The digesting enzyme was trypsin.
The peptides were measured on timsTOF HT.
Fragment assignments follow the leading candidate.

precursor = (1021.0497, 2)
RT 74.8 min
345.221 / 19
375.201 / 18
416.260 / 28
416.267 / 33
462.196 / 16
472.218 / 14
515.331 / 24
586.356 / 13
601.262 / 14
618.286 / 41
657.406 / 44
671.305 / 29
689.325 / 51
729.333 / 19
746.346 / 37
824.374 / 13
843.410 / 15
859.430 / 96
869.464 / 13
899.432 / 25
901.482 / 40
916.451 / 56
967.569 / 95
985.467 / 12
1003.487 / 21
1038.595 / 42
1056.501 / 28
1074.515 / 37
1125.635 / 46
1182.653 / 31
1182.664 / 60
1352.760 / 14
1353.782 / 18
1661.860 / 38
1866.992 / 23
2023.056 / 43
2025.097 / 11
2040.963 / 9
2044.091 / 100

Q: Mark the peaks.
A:
y3 +AVR 345.221
y4 +A 416.260
y5 +V 515.331
y7 +AA 657.406
y10 +PNV 967.569
y11 +A 1038.595
y12 +S 1125.635
y13 +G 1182.664
y15 +GL 1352.760
y19++ 869.464
b4 375.201
b6 +NE 618.286
b7 +A 689.325
b8 +G 746.346
b9 +L 859.430
b10 +G 916.451
b11 +S 1003.487
b12 +A 1074.515
b21 1866.992
b5-NH3 472.218
b6-NH3 601.262
b7-H2O 671.305
b10-NH3 899.432
b11-H2O 985.467
b12-H2O 1056.501
internal FANE 462.196

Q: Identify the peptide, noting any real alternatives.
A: GVFANEAGLGSAPNVAAVAAVR
Confidence: 0.99

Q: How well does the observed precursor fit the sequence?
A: Compared with the calculated m/z (1021.0449), the error amounts to +4.7 ppm.

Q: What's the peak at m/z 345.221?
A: The peak at m/z 345.221 belongs to y3, i.e. the last 3 residues (AVR), charge 1+.